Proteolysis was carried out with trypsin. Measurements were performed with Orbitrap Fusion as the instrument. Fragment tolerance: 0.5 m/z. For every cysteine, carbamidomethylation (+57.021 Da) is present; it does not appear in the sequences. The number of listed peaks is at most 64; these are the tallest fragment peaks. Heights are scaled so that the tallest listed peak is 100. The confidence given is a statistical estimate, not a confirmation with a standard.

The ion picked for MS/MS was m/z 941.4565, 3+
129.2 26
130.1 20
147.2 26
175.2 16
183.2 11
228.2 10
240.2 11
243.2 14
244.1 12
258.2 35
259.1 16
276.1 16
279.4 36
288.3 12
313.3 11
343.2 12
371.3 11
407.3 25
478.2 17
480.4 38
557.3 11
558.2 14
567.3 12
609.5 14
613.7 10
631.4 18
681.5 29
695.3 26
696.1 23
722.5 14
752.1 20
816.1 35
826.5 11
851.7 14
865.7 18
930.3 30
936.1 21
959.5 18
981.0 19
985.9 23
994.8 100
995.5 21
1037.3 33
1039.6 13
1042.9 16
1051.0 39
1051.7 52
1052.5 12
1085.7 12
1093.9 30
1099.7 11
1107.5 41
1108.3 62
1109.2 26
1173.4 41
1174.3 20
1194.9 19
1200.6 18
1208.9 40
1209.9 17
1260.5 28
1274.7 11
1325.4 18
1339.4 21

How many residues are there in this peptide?
24 residues.

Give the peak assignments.
y_1 147.2 | y_2 276.1 | y_3 407.3 | y_4 478.2 | y_5 609.5 | y_6 722.5 | b_2 313.3 | b_4 557.3 | b_4^2 279.4 | b_8 959.5 | b_8^2 480.4 | b_10^2 567.3 | b_11^2 631.4 | b_13^2 752.1 | b_14^2 816.1 | b_15^2 865.7 | b_16^2 930.3 | b_17^2 994.8 | b_18^2 1051.0 | b_19^2 1107.5 | b_20^2 1173.4 | b_21^2 1208.9 | y_2-H2O 258.2 | b_7-H2O 826.5 | a_1 or y_1-H2O 129.2 | b_12^2 or b_18-H2O^3 695.3

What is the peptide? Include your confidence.
RREDSLSDSSQQLQVEELLMAMEK, secure

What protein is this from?
ELKS/Rab6-interacting/CAST family member 1 (Erc1, Q811U3), residues 792 to 815.

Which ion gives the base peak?
The signal at m/z 994.8 is annotated b_17^2: the first 17 residues (RREDSLSDSSQQLQVEE), charge 2+.

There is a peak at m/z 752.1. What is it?
m/z 752.1 corresponds to b_13^2, i.e. the first 13 residues (RREDSLSDSSQQL), charge 2+.